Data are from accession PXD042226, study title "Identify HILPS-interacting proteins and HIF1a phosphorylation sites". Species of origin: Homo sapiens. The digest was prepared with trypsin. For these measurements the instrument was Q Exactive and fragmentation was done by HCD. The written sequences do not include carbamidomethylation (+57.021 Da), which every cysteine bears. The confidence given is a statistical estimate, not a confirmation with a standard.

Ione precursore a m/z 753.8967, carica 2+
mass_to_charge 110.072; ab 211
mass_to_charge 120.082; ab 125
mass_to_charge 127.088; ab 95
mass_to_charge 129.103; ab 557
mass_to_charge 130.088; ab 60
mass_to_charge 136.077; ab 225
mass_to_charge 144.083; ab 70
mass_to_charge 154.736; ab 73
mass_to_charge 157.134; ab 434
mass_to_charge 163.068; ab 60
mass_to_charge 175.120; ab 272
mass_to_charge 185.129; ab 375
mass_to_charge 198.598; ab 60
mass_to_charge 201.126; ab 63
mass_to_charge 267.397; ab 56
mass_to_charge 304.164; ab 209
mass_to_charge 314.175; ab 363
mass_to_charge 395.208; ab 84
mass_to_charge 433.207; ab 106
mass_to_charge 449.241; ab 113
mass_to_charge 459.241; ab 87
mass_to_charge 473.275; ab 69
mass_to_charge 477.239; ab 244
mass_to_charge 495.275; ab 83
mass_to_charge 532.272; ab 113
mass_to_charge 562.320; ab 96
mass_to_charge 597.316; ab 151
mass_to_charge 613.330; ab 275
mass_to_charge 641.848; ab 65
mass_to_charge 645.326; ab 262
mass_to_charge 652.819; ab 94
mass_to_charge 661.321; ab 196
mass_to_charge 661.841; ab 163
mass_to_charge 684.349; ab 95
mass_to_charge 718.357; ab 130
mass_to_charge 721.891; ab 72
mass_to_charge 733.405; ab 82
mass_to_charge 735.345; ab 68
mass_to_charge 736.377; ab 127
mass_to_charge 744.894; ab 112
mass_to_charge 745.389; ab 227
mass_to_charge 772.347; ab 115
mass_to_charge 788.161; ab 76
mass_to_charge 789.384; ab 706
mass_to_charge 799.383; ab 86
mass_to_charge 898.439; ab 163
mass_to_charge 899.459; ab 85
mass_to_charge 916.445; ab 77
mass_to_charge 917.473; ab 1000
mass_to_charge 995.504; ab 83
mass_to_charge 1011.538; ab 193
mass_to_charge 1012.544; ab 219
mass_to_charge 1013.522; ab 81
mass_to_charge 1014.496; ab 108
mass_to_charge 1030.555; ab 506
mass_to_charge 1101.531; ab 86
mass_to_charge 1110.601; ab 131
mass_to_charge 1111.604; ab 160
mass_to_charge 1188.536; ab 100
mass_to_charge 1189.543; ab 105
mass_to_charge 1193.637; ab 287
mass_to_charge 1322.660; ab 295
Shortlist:
  ALEYLKQEVEER | 99%
Mods: none
Chemical formula: C66H107N17O23
Precursor mass error: +4.2 ppm
Matched intensity: 60%
Bonds covered: 10 of 11
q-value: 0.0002
From protein: Spliceosome associated factor 3, U4/U6 recycling protein (SART3, Q15020)
Measured neutral mass: 1505.779 Da
Residues the ladder does not order: A1-L2
Fragment ions: 136.077 = immonium Y; 157.134 = a2; 175.120 = y1; 185.129 = b2; 304.164 = y2; 314.175 = b3; 433.207 = y3; 449.241 = a4; 459.241 = y7++; 477.239 = b4; 532.272 = y4; 597.316 = y9++; 661.321 = y5; 661.841 = y10++; 744.894 = prec-H2O++; 745.389 = prec-NH3++; 772.347 = y6-NH3; 789.384 = y6; 899.459 = y7-H2O; 917.473 = y7; 1012.544 = y8-H2O; 1013.522 = y8-NH3; 1030.555 = y8; 1193.637 = y9; 1322.660 = y10